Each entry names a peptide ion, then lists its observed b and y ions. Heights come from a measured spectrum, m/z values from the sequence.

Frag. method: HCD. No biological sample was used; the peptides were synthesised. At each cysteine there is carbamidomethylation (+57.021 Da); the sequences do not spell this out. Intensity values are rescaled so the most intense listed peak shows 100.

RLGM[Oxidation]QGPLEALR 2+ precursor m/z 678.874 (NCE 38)
175.119 100 y1+
270.192 4 b2+
288.203 4 y2+
330.168 11 b6++
359.240 57 y3+
378.695 4 b7++
435.237 4 b8++
488.283 4 y4+
602.308 2 b5+
659.329 11 b6+
698.420 15 y6+
755.441 26 y7+
869.466 7 b8+
883.500 13 y8+
998.509 11 b9+
1069.546 7 b10+
1200.641 4 y11+

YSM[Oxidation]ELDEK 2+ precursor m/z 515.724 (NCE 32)
147.113 21 y1+
251.103 26 b2+
276.155 64 y2+
390.676 8 y6++
391.182 33 y3+
398.138 8 b3+
434.192 10 y7++
504.266 28 y4+
527.181 8 b4+
633.309 46 y5+
780.344 54 y6+
867.376 100 y7+

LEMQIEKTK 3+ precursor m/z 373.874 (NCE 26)
147.113 16 y1+
243.134 48 b2+
248.160 27 y2+
309.695 3 y5++
373.724 16 y6++
376.255 35 y3+
439.244 87 y7++
502.233 11 b4+
503.766 63 y8++
505.298 69 y4+
618.382 100 y5+
746.441 45 y6+
877.481 3 y7+

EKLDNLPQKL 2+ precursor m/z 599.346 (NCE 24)
260.197 33 y2+
371.229 17 b3+
485.308 100 y4+
533.798 33 b9++
534.824 17 y9++
712.435 17 y6+
713.383 50 b6+
827.462 33 y7+
938.494 33 b8+
940.546 83 y8+

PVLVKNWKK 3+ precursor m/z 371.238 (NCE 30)
147.113 63 y1+
197.128 100 b2+
231.147 2 y3++
275.208 27 y2+
288.169 8 y4++
310.213 70 b3+
326.213 2 b6++
352.216 21 y5++
401.750 45 y6++
409.281 9 b4+
458.292 82 y7++
461.287 38 y3+
483.300 3 b8++
507.827 46 y8++
575.330 69 y4+
703.425 73 y5+
802.493 50 y6+
915.577 7 y7+

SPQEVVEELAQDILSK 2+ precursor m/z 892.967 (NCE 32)
147.113 15 y1+
185.092 29 b2+
234.145 39 y2+
313.151 20 b3+
347.229 34 y3+
442.193 93 b4+
460.313 30 y4+
541.262 63 b5+
575.340 28 y5+
640.330 21 b6+
703.398 24 y6+
774.436 49 y7+
849.451 11 y15++
887.520 31 y8+
898.415 24 b8+
1011.499 16 b9+
1016.562 39 y9+
1082.536 7 b10+
1145.605 60 y10+
1244.673 100 y11+
1343.742 42 y12+
1472.784 27 y13+
1600.843 10 y14+

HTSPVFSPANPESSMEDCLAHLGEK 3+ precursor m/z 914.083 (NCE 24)
239.114 86 b2+
326.146 43 b3+
333.177 29 y3+
446.261 29 y4+
464.239 14 y8++
583.320 29 y5+
654.357 14 y6+
669.336 43 b6+
738.827 29 y13++
756.367 43 b7+
851.874 71 y15++
908.896 14 y16++
924.457 29 b9+
992.941 29 y18++
1036.457 29 y19++
1038.500 86 b10+
1042.499 14 y9+
1109.991 29 y20++
1147.994 14 b21++
1171.541 43 y10+
1208.051 43 y22++
1251.567 100 y23++
1302.582 57 y11+

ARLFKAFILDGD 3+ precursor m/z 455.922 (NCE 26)
134.045 100 y1+
191.066 39 y2+
306.093 28 y3+
417.753 24 b7++
419.177 8 y4+
474.295 68 b8++
488.298 27 b4+
530.837 13 b9++
588.350 44 b10++
616.393 17 b5+
616.861 15 b11++
687.430 13 b6+
834.498 10 b7+
947.583 13 b8+

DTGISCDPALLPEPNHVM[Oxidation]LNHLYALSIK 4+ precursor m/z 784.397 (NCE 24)
217.082 8 b2+
274.103 20 b3+
387.187 16 b4+
474.219 6 b5+
589.319 4 y15+++
634.250 2 b6+
664.684 26 y17+++
694.413 2 y6+
702.379 7 y18+++
740.073 1 y19+++
749.277 5 b7+
796.103 25 y21+++
814.391 2 b22+++
834.446 7 y22+++
883.475 15 y15++
887.789 6 y23+++
916.800 26 y24+++
917.367 7 b9+
947.996 2 y16++
954.494 2 y25+++
973.502 5 y26+++
996.522 100 y17++
1030.451 10 b10+
1053.064 22 y18++
1109.606 6 y19++
1143.535 3 b11+
1145.125 2 y20++
1193.651 11 y21++
1251.165 3 y22++

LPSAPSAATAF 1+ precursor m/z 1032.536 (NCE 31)
211.144 17 b2+
298.176 17 b3+
369.213 52 b4+
553.298 18 b6+
624.335 23 b7+
664.330 100 y7+
695.372 30 b8+
735.367 22 y8+
867.457 14 b10+
919.452 23 y10+

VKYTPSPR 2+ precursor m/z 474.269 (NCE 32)
228.171 14 b2+
272.172 1 y2+
391.234 6 b3+
424.735 20 y7++
456.257 29 y4+
492.282 2 b4+
557.304 27 y5+
720.367 100 y6+
848.462 3 y7+

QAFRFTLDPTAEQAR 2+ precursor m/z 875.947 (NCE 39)
175.119 19 y1+
200.103 9 b2+
246.156 4 y2+
347.171 4 b3+
374.215 11 y3+
490.253 1 b8++
503.272 7 b4+
574.294 3 y5+
675.342 2 y6+
751.389 2 b6+
772.395 100 y7+
864.473 4 b7+
887.422 5 y8+
979.500 64 b8+
1000.506 4 y9+
1101.553 5 y10+
1177.600 1 b10+
1248.637 7 b11+
1377.680 3 b12+

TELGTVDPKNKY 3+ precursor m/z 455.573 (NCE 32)
182.081 21 y1+
231.098 82 b2+
310.176 11 y2+
325.187 94 y5++
344.182 4 b3+
382.701 4 y6++
401.203 2 b4+
424.219 22 y3+
432.235 6 y7++
482.759 8 y8++
511.269 32 y9++
552.314 22 y4+
567.811 14 y10++
601.319 2 b6+
632.333 14 y11++
649.367 100 y5+
764.394 23 y6+
863.462 9 y7+
964.510 3 y8+
1021.531 12 y9+

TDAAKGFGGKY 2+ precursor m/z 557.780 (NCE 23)
182.081 19 y1+
217.082 56 b2+
288.119 36 b3+
310.176 8 y2+
359.156 24 b4+
367.198 6 y3+
414.224 3 y8++
424.219 12 y4+
449.743 100 y9++
467.243 82 b10++
487.251 8 b5+
507.256 13 y10++
544.273 5 b6+
571.287 6 y5+
628.309 44 y6+
691.341 16 b7+
748.362 10 b8+
756.404 21 y7+
805.384 25 b9+
827.441 22 y8+
898.478 31 y9+
933.479 22 b10+